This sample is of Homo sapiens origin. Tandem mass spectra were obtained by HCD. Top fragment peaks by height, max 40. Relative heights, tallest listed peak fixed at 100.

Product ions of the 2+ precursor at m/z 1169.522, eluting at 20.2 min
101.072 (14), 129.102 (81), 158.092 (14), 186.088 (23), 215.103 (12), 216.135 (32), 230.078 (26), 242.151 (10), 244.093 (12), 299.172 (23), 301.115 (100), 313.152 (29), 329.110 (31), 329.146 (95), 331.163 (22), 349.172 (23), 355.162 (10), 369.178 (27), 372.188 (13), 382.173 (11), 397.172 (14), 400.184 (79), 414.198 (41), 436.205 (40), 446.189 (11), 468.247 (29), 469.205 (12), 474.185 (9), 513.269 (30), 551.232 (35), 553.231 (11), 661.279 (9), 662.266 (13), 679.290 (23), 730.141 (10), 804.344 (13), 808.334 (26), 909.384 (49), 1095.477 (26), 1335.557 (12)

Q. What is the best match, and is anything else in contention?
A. VDNALQSGNSQESVTEQDSKDS
P(correct): 99%

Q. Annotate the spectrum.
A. 349.172 y3, 436.205 y4, 551.232 y5, 679.290 y6, 808.334 y7, 909.384 y8, 1095.477 y10, 215.103 b2, 329.146 b3, 400.184 b4, 513.269 b5, 331.163 y3-H2O, 661.279 y6-H2O, 662.266 y6-NH3, 1335.557 y12-NH3, 382.173 b4-H2O, 372.188 a4, 158.092 internal NA-CO, 186.088 internal NA, 216.135 internal SK, 230.078 internal DN, 242.151 internal LQ, 244.093 internal QD, 299.172 internal NAL, 301.115 internal DNA, 414.198 internal DNAL, 446.189 internal DSKD, 474.185 internal TEQD, 101.072 imm(Q)